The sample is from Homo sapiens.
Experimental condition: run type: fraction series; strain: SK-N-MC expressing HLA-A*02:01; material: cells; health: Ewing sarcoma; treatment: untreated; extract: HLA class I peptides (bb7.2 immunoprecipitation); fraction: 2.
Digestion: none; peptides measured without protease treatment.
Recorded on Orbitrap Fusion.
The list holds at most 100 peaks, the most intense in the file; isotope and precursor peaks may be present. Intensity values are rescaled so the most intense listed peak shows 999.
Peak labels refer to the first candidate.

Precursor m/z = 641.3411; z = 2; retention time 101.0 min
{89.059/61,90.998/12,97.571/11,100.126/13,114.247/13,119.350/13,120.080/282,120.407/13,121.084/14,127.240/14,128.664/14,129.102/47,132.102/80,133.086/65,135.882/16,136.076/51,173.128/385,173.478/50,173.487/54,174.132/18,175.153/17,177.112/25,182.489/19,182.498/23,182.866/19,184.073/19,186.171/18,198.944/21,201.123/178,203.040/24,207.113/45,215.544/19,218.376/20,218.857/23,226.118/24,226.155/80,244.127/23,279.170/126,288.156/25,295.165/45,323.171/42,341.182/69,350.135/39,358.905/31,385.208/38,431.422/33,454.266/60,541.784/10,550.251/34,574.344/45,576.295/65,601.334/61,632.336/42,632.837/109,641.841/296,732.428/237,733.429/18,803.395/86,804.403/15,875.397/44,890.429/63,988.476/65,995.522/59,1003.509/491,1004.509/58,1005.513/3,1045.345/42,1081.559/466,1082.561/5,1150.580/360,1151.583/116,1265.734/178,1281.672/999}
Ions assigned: 132.102 = y1 +L; 279.170 = y2 +F; 732.428 = y6; 1081.559 = y9 +SFD; 201.123 = b2 +SL; 288.156 = b3 +S; 550.251 = b5 +FD; 890.429 = b8 +PKD; 1003.509 = b9 +I; 1150.580 = b10 +F; 173.128 = a2; 632.336 = precursor-H2O 2+; 1281.672 = precursor; 226.155 = int PK; 244.127 = int KD; 341.182 = int DPK; 350.135 = int SFD; 454.266 = int PKDI; 601.334 = int PKDIF; 120.080 = imm(F); 121.084 = imm(F) 13C; 174.132 = a2 13C; 733.429 = y6 13C; 1004.509 = b9 13C; 1005.513 = b9 13C2; 1082.561 = y9 13C; 1151.583 = b10 13C
Proposed peptides:
  SLSFDPKDIFL [very strong, 99%]
Modifications: none
Elemental formula: C61H92N12O18
Monoisotopic mass: 1280.6653 Da
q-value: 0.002
Source protein: WD repeat and HMG-box DNA-binding protein 1 (WDHD1, O75717)
Residues: 141-151
Species: Homo sapiens
Residues the ladder does not order: S1-L2, F4-D5, P6-D8